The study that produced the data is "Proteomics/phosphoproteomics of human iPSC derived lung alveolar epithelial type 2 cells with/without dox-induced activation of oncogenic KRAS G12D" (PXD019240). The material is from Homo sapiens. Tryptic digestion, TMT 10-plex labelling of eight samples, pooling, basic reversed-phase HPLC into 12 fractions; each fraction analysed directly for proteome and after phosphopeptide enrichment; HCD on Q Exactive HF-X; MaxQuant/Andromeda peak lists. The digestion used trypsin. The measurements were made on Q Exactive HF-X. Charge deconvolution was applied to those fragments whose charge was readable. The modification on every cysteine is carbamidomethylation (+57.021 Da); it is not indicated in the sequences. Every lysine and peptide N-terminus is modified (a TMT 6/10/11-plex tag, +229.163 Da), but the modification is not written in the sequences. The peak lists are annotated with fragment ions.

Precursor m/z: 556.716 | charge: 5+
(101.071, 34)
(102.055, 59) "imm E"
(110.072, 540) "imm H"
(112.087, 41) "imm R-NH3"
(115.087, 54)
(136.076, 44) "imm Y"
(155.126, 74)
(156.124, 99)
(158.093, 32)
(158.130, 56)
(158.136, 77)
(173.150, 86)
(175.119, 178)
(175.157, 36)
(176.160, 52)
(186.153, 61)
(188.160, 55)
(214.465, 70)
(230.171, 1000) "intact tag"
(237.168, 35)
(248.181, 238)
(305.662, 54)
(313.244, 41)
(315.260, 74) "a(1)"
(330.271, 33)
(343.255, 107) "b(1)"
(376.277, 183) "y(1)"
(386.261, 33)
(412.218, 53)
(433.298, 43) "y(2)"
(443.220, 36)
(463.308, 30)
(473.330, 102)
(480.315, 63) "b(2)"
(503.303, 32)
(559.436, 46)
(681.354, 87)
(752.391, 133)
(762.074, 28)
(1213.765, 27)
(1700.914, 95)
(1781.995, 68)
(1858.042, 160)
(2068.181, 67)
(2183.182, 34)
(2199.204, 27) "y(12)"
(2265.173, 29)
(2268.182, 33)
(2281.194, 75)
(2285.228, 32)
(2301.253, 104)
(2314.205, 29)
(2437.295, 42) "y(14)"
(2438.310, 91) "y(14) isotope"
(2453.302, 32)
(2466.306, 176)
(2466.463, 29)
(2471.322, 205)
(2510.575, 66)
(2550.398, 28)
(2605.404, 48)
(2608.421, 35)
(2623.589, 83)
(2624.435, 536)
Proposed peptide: IHTGERPYKCKECGK - 0.90
Modified residues: only the fixed ones; Share of listed intensity explained: 37%; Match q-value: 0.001; Measured neutral mass: 2778.544 Da